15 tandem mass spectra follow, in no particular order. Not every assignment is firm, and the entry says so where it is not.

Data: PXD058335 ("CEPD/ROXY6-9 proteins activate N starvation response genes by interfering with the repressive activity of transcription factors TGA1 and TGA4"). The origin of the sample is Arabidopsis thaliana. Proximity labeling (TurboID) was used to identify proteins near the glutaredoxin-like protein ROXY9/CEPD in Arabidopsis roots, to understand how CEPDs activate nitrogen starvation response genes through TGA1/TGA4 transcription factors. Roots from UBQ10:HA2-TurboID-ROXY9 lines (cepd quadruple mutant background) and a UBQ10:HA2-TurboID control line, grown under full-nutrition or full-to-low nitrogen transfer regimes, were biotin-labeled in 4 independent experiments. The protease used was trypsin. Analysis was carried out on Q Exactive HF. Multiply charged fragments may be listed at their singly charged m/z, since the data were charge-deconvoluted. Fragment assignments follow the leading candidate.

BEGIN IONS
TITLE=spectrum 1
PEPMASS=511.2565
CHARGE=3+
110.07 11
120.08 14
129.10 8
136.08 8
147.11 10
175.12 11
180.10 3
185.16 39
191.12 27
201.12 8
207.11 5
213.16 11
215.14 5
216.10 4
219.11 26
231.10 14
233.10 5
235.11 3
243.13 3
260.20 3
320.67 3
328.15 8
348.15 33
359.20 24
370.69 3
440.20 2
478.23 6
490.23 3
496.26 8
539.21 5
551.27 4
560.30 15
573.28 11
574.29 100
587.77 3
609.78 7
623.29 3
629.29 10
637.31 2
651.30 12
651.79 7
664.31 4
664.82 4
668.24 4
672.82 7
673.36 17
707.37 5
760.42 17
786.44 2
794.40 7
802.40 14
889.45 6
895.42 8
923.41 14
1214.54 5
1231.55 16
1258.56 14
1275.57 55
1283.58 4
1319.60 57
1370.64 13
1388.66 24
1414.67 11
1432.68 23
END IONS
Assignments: y(12) at 1319.60; a(2) at 185.16; y(3) at 359.20; y(13) at 1432.68; b(9) at 923.41; y(12)-H2O++ at 651.30; immonium H at 110.07; b(2) at 213.16; y(1) at 175.12; y(13)-H2O at 1414.67; a(9) at 895.42; y(4) at 496.26; y(12)-NH3++ at 651.79; y(11)++ at 609.78; y(13)+++ at 478.23
Suggested sequence: VLTTGINGELHPSR plus a calcium ion in place of two protons (+37.947 Da), site not determined
Reliability: 90%
Not ruled out: none in contention

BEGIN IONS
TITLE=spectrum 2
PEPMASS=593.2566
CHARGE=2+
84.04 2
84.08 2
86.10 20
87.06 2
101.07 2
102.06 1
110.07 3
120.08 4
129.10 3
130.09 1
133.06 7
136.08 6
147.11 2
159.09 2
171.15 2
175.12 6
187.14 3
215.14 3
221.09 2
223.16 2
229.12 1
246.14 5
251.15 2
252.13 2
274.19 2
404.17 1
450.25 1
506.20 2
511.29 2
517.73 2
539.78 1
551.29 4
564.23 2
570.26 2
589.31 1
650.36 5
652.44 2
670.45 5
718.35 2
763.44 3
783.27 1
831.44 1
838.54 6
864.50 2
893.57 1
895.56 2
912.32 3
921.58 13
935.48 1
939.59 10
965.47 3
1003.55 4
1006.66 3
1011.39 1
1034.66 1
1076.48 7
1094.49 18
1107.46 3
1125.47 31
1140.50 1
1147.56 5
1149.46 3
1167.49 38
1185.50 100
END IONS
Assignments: no assignments
Suggested sequence: unknown

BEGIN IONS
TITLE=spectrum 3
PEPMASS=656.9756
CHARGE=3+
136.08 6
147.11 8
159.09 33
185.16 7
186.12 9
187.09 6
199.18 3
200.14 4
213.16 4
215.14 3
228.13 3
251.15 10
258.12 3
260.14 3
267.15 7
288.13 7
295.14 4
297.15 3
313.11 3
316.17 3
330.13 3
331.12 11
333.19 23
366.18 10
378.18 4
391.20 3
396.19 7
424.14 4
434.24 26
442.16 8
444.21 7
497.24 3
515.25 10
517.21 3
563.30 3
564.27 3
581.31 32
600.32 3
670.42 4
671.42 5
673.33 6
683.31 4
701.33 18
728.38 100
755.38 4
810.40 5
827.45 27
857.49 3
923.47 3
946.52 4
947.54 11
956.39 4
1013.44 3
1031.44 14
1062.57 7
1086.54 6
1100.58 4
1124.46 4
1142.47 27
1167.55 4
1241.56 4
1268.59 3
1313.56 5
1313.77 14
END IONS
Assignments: y(5) at 728.38; immonium W at 159.09; y(4) at 581.31; b(10) at 1142.47; y(6) at 827.45; y(3) at 434.24; y(2) at 333.19; b(6) at 701.33; b(5) at 515.25; b(2) at 186.12; internal-TD(-18.01)DQ at 442.16; y(1) at 147.11; internal-FFT at 396.19; internal-FF-CO at 267.15; b(4) at 444.21; internal-WT at 288.13; a(6) at 673.33; internal-FFT-H2O at 378.18; internal-QV-CO at 200.14; b(10)-H2O at 1124.46; y(9) at 1167.55; internal-FF at 295.14; b(6)-H2O at 683.31; internal-WT-CO at 260.14; internal-EEA at 330.13; y(10) at 1268.59; y(2)-NH3 at 316.17; y(4)-H2O at 563.30; b(5)++ at 258.12; b(3)-H2O at 297.15; internal-QV at 228.13; b(5)-H2O at 497.24
Suggested sequence: GKEEAWTD(-18.01)DQVFFTWK
Reliability: 45%
Not ruled out: GKEEAWTDD(-18.01)QVFFTWK, probability 40%
The doubt is over which residue is modified.

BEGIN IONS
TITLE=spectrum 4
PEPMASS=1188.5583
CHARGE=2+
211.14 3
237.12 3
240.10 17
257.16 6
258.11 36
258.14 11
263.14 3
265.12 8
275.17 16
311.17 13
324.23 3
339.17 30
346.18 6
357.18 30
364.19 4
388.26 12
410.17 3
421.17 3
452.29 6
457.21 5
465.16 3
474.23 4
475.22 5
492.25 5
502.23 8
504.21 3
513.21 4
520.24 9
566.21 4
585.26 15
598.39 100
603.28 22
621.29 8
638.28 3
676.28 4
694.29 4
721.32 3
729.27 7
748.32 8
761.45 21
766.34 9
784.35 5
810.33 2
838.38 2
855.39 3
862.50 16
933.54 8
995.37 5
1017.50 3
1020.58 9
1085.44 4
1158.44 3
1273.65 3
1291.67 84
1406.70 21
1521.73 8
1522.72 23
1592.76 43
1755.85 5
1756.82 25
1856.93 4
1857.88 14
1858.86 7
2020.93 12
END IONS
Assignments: y(5) at 598.39; y(11) at 1291.67; y(14) at 1592.76; b(2) at 258.11; b(3) at 357.18; b(3)-H2O at 339.17; b(5)-H2O at 603.28; y(12) at 1406.70; y(6) at 761.45; b(2)-H2O at 240.10; y(7) at 862.50; y(2) at 275.17; y(3) at 388.26; y(2)-NH3 at 258.14; b(4) at 520.24; b(6)-H2O at 766.34; y(9) at 1020.58; internal-YT at 265.12; y(8) at 933.54; b(5) at 621.29; y(13) at 1521.73; b(4)-H2O at 502.23; y(2)-H2O at 257.16; internal-VYT-H2O at 346.18; internal-PLIQ at 452.29; b(6) at 784.35; a(4) at 492.25; internal-PC(+71.04)SATY at 694.29; internal-VYT at 364.19; b(9) at 1085.44; internal-YADD at 465.16; internal-VY at 263.14; internal-YT-CO at 237.12; internal-PL at 211.14; internal-PLI at 324.23; b(7) at 855.39; y(11)-H2O at 1273.65
Suggested sequence: EQVYTYADDPC(+71.04)SATYPLIQK
Reliability: 75%
Not ruled out: none in contention

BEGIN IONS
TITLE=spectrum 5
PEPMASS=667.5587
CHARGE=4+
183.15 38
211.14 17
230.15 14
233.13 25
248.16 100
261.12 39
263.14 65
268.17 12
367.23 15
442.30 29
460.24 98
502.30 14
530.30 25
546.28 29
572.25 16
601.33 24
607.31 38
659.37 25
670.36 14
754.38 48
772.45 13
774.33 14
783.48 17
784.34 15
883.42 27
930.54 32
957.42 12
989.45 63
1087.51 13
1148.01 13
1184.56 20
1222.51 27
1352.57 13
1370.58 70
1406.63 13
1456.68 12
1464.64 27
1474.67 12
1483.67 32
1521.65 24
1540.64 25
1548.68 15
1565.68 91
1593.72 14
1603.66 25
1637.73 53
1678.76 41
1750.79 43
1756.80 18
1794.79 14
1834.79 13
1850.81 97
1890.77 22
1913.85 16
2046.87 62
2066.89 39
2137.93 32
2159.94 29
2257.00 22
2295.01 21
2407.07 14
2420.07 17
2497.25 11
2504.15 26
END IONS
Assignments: y(2) at 248.16; y(4) at 460.24; y(16) at 1850.81; y(13) at 1565.68; b(13) at 1370.58; b(10) at 989.45; b(16) at 1637.73; y(6) at 754.38; y(14) at 1678.76; y(18) at 2066.89; b(2) at 261.12; internal-PI-CO at 183.15; y(5) at 607.31; b(14) at 1483.67; y(19) at 2137.93; y(12) at 1464.64; y(7) at 883.42; y(23) at 2504.15; b(5) at 530.30; a(2) at 233.13; b(6) at 601.33; y(10) at 1184.56; b(22) at 2420.07; internal-PI at 211.14; b(18) at 1913.85; internal-PIGV at 367.23; a(5) at 502.30; b(7)-H2O at 670.36; y(13)-H2O++ at 774.33; y(2)-H2O at 230.15; y(9) at 1087.51; b(13)-H2O at 1352.57; internal-PIG at 268.17
Suggested sequence: YPIGVASEGDITELPGFEFFPDTK with a calcium ion in place of two protons (+37.947 Da); the site is not settled
Reliability: 90%
Not ruled out: none in contention

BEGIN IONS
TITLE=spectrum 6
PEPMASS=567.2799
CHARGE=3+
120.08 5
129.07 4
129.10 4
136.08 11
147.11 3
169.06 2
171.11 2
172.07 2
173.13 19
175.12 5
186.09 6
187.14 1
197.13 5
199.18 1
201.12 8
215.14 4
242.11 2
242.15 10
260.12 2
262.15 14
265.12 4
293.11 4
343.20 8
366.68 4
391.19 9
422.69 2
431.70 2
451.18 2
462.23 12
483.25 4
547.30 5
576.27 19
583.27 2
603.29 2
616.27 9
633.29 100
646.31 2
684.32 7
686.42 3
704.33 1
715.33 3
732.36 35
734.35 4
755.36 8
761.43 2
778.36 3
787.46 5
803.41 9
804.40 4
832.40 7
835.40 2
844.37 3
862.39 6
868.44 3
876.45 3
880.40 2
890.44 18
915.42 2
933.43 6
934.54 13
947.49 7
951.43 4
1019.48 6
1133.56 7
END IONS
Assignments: y(3)-H2O at 391.19; y(7) at 755.36; y(6) at 684.32; b(7) at 832.40; immonium F at 120.08; a(7) at 804.40; y(1)-H2O at 129.10; y(1) at 147.11; y(8) at 868.44; y(5) at 583.27; b(5) at 603.29; b(12)++ at 646.31; b(6) at 704.33
Suggested sequence: FRPN(+0.98)STQLATSSFDK
Reliability: 85%
Not ruled out: none in contention

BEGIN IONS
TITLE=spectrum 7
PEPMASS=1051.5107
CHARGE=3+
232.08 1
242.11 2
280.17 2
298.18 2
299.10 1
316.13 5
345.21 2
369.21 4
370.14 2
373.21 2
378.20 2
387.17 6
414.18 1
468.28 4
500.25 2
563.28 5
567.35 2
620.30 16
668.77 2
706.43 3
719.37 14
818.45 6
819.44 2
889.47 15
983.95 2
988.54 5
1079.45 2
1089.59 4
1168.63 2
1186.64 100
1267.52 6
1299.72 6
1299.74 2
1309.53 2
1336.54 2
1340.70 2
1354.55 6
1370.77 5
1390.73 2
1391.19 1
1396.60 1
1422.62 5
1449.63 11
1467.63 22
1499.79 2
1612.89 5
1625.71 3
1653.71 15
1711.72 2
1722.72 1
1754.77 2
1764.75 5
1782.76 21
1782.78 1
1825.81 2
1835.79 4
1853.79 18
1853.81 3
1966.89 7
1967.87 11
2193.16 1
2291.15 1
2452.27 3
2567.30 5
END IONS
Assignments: y(13) at 1186.64; b(15) at 1467.63; b(17) at 1782.76; b(18) at 1853.79; y(7) at 620.30; b(16) at 1653.71; y(10) at 889.47; y(8) at 719.37; b(15)-H2O at 1449.63; b(19) at 1966.89; b(14) at 1354.55; b(13) at 1267.52; internal-WEA at 387.17; y(14) at 1299.72; y(11) at 988.54; internal-WE at 316.13; y(15) at 1370.77; y(6) at 563.28; b(17)-H2O at 1764.75; b(18)-H2O at 1835.79; internal-PTVA at 369.21; internal-PTVAV at 468.28; y(12) at 1089.59; a(16) at 1625.71; internal-PTV-H2O at 280.17; y(13)-H2O at 1168.63; b(14)-H2O at 1336.54; internal-PTVAVV at 567.35; b(14)-H2O++ at 668.77; b(11) at 1079.45; internal-PTV at 298.18; a(17) at 1754.77; y(16) at 1499.79; a(18) at 1825.81; y(4) at 378.20; b(19)++ at 983.95; internal-LWEA at 500.25; b(4)-H2O at 414.18; b(2) at 232.08
Suggested sequence: AC(+57.02)TVLGD(-18.01)HGGEGMSLWEALPTVAVVGGQSSGK
Reliability: 55%
Not ruled out: AC(+57.02)TVLGDHGGE(-18.01)GMSLWEALPTVAVVGGQSSGK, probability 15%; AC(+57.02)T(-18.01)VLGDHGGEGMSLWEALPTVAVVGGQSSGK, probability 10%
The doubt is over which residue is modified.

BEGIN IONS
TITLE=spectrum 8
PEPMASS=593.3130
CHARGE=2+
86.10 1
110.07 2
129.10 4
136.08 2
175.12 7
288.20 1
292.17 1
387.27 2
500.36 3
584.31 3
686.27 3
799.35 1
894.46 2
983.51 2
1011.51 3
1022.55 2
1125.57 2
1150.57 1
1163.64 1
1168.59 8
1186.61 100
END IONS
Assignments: y(1) at 175.12; y(4) at 500.36; p-H2O++ at 584.31; b(8) at 1011.51; b(5) at 686.27; y(3) at 387.27; immonium Y at 136.08; a(8) at 983.51; y(7) at 894.46; y(8) at 1022.55; immonium L/I at 86.10; y(2) at 288.20; b(6) at 799.35; b(2) at 292.17
Suggested sequence: YKQEDIVLR with a sodium ion in place of a proton (+21.982 Da); the site is not settled
Reliability: 90%
Not ruled out: none in contention

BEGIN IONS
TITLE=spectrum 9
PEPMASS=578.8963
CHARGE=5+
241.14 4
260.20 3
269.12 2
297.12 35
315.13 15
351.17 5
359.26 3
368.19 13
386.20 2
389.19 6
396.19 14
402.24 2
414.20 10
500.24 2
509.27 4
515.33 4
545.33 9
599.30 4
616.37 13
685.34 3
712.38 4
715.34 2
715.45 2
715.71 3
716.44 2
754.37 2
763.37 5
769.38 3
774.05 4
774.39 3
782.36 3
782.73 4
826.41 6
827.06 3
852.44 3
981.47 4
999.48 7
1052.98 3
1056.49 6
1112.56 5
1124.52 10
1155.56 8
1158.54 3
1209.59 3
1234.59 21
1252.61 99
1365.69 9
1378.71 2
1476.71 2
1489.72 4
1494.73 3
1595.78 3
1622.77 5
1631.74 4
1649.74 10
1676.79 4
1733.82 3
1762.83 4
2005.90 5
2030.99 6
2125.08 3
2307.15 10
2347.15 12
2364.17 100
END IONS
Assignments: y(22) at 2364.17; y(12) at 1252.61; b(3)-H2O at 297.12; y(12)-H2O at 1234.59; b(3) at 315.13; b(4)-H2O at 396.19; y(6) at 616.37; y(22)-NH3 at 2347.15; b(4) at 414.20; y(21) at 2307.15; y(5) at 545.33; y(13) at 1365.69; y(11) at 1155.56; y(19) at 2030.99; y(10) at 1056.49; b(5)-H2O at 509.27; y(14) at 1494.73; y(2) at 260.20; y(3) at 359.26; y(15) at 1595.78; b(13)-H2O at 1378.71; b(14)-H2O++ at 754.37; a(4) at 386.20
Suggested sequence: EGQVIGYLHQLGTELPVTSDVAGEVLK with a calcium ion in place of two protons (+37.947 Da); the site is not settled
Reliability: 90%
Not ruled out: none in contention

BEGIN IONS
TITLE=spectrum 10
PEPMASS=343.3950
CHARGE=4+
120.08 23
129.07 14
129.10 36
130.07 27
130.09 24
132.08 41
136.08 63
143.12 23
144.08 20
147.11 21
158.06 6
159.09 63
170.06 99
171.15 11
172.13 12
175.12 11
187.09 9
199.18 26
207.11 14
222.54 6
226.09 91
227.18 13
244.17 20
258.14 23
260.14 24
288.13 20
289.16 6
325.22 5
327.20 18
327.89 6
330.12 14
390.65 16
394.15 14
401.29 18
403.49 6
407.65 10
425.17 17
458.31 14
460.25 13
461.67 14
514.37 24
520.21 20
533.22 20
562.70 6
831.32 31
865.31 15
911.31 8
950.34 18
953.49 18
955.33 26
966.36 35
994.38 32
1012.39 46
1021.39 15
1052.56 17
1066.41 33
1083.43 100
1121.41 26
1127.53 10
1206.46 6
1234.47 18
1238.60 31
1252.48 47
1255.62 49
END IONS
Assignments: y(9) at 1083.43; immonium Y at 136.08; immonium W at 159.09; y(10)-NH3 at 1252.48; y(8) at 1012.39; y(1)-H2O at 129.10; a(8) at 966.36; y(9)-NH3 at 1066.41; b(8) at 994.38; y(7)-H2O at 831.32; a(2) at 260.14; y(1)-NH3 at 130.09; immonium F at 120.08; y(2)-H2O at 258.14; y(1) at 147.11; b(2) at 288.13; y(9)-H2O++ at 533.22; y(7)++ at 425.17
Suggested sequence: TWAYETFGTEK plus a calcium ion in place of two protons (+37.947 Da), site not determined
Reliability: 90%
Not ruled out: none in contention

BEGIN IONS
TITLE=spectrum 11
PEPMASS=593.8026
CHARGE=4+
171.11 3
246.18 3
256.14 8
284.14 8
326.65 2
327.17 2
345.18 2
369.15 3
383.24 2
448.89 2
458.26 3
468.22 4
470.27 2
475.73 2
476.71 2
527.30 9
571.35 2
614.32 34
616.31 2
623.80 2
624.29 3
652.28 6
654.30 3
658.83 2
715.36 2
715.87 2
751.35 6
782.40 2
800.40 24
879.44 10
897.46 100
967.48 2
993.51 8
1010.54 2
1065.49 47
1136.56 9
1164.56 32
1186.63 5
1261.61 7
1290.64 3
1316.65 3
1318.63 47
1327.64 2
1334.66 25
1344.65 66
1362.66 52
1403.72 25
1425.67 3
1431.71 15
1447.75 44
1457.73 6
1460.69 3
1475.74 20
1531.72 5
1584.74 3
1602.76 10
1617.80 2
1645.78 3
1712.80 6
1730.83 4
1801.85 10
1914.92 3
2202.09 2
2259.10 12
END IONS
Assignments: y(8) at 897.46; b(14)-H2O at 1344.65; b(14) at 1362.66; b(11) at 1065.49; a(15) at 1447.75; y(6) at 614.32; b(12) at 1164.56; a(14) at 1334.66; y(7) at 800.40; b(15) at 1475.74; y(22) at 2259.10; y(15) at 1602.76; y(8)-H2O at 879.44; y(17) at 1801.85; a(12) at 1136.56; y(5) at 527.30; y(9)-NH3 at 993.51; internal-PW at 284.14; internal-PW-CO at 256.14; b(13) at 1261.61; b(15)-H2O at 1457.73; y(16)-H2O at 1712.80; internal-PWSGSH at 652.28; y(14) at 1531.72; b(2) at 171.11; y(13) at 1460.69; y(18) at 1914.92; internal-SGSH at 369.15; b(5) at 458.26; y(15)-H2O at 1584.74; y(2) at 246.18; b(4)-H2O at 327.17; y(21) at 2202.09; b(4) at 345.18; y(3) at 383.24; y(9) at 1010.54; b(6) at 571.35; y(4) at 470.27; y(7)-H2O at 782.40
Suggested sequence: IGSSLIAQAADVPTLPWSGSHVK + a calcium ion in place of two protons (+37.947 Da) (site open)
Reliability: 90%
Not ruled out: none in contention

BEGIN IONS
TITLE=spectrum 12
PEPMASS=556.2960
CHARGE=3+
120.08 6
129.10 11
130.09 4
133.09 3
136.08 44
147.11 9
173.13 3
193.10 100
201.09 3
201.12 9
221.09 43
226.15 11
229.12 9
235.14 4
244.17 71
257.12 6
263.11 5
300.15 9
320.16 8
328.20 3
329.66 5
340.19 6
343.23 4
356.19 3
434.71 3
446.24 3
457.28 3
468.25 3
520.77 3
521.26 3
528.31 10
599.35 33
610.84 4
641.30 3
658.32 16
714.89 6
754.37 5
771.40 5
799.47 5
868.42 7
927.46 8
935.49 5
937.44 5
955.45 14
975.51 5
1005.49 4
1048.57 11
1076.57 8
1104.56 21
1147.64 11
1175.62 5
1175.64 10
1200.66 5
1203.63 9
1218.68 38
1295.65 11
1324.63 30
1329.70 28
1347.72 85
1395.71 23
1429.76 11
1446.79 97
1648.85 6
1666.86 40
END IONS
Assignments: no assignments
Suggested sequence: no reliable match

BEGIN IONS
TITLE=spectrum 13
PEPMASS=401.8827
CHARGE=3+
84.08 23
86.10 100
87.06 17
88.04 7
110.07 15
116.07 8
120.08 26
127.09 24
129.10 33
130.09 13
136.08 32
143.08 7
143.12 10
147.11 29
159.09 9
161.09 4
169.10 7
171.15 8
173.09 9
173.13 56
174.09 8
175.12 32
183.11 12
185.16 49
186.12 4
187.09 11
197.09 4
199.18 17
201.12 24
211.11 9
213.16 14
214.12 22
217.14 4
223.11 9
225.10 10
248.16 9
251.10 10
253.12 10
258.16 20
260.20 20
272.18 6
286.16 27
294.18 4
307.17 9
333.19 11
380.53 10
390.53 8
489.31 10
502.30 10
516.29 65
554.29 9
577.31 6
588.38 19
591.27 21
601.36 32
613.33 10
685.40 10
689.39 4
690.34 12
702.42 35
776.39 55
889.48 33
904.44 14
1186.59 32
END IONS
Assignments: immonium L/I at 86.10; y(6) at 776.39; y(1)-H2O at 129.10; y(7) at 889.48; immonium Y at 136.08; y(1) at 147.11; immonium K-NH3 at 84.08; a(1) at 87.06; immonium H at 110.07; y(1)-NH3 at 130.09; y(5) at 613.33; y(5)++ at 307.17; y(2) at 248.16; a(2) at 174.09; y(2)-NH3++ at 116.07
Suggested sequence: NSLIYHS(+27.99)ITK
Reliability: 85%
Not ruled out: none in contention

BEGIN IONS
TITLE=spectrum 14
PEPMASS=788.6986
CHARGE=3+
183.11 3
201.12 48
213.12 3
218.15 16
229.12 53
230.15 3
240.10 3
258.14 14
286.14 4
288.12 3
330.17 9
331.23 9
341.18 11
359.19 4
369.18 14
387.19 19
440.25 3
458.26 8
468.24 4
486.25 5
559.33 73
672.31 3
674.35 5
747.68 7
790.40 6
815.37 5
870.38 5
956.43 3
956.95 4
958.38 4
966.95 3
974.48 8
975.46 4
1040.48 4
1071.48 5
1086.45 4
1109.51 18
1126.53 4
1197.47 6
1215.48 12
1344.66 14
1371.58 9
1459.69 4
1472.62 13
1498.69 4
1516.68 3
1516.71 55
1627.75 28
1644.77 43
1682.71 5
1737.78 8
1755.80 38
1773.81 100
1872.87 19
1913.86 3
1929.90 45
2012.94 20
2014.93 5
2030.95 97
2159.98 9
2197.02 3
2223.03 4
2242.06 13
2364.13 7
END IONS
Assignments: y(5) at 559.33; b(2) at 229.12; a(2) at 201.12; b(4) at 387.19; y(2) at 218.15; b(4)-H2O at 369.18; internal-TGV at 258.14; b(3) at 330.17; y(3) at 331.23; a(5) at 458.26; y(8) at 974.48; b(5) at 486.25; y(6) at 674.35; a(4) at 359.19; internal-GVE at 286.14; b(5)-H2O at 468.24; internal-ETG at 288.12
Suggested sequence: VETGVEQGDTVSM(+57.02)HYDPMIAK
Reliability: 60%
Not ruled out: VETGVE(+57.02)QGDTVSMHYDPMIAK, probability 10%
The doubt is over which residue is modified.

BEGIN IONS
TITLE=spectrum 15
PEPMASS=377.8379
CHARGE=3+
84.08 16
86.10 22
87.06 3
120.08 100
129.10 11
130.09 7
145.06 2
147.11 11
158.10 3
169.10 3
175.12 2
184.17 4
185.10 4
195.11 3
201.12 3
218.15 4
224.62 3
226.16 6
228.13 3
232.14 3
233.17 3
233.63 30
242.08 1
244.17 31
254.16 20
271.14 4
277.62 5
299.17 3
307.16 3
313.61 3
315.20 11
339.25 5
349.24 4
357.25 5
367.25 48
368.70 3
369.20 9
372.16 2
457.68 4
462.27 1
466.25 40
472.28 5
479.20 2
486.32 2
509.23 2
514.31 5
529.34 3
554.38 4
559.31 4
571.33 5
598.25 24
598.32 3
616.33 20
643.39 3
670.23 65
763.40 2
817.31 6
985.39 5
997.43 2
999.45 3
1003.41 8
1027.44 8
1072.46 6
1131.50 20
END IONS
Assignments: immonium F at 120.08; b(6) at 670.23; immonium L/I at 86.10; p at 1131.50; immonium K-NH3 at 84.08; y(1) at 147.11; y(1)-H2O at 129.10; y(3) at 315.20; y(1)-NH3 at 130.09; b(7) at 817.31; b(9) at 985.39; y(2) at 218.15; y(3)++ at 158.10; a(1) at 87.06; y(2)-NH3 at 201.12; y(9)-H2O at 999.45; p-NH3+++ at 372.16; y(9)++ at 509.23; y(4) at 462.27
Suggested sequence: NSLTTDFPAK + a calcium ion in place of two protons (+37.947 Da) (site open)
Reliability: 90%
Not ruled out: none in contention